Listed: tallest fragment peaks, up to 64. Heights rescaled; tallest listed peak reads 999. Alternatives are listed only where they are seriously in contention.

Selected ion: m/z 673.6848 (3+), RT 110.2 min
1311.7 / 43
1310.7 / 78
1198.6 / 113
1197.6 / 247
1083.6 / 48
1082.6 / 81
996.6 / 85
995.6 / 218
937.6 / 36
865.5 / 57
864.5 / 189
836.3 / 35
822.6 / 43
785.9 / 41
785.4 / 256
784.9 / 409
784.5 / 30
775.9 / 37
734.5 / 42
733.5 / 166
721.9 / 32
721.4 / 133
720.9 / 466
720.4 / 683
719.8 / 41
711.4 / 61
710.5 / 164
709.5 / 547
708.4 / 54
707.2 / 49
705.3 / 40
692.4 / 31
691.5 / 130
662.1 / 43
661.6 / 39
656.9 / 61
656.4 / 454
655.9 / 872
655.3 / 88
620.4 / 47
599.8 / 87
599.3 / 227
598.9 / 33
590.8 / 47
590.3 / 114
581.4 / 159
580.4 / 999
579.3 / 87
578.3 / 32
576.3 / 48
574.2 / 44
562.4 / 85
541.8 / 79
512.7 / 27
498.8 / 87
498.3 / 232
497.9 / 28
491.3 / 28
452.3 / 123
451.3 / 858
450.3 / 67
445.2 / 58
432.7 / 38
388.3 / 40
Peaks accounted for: {"451.3": "y1 +K[TMTpro]", "1310.7": "y8", "655.9": "y8 2+", "709.5": "b3 +[TMTpro]-QM[Oxidation]E", "598.9": "b7 2+", "784.9": "b10 2+ +ENE", "691.5": "b3-H2O", "562.4": "y2-H2O or b2-H2O", "580.4": "y2 or b2", "590.3": "b7-NH3 2+ or b7-H2O 2+", "720.4": "y9 2+ or b9 2+", "452.3": "y1 M+1", "710.5": "b3 M+1", "1311.7": "y8 M+1"}
Call: [TMTpro]-QM[Oxidation]ERAM[Oxidation]LENEK[TMTpro], probability 0.45
Measured neutral mass: 2018.033 Da

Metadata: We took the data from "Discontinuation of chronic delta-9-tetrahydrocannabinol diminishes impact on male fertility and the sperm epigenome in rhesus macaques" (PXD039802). Sample organism: Macaca mulatta. The sample: run type: fraction series; material: seminal fluid; mixed conditions: pre-THC, moderate THC, heavy THC and post-discontinuation samples plus pooled reference. The protease used was trypsin. The measurements were made on Orbitrap Fusion. Fragment tolerance: 0.5 m/z.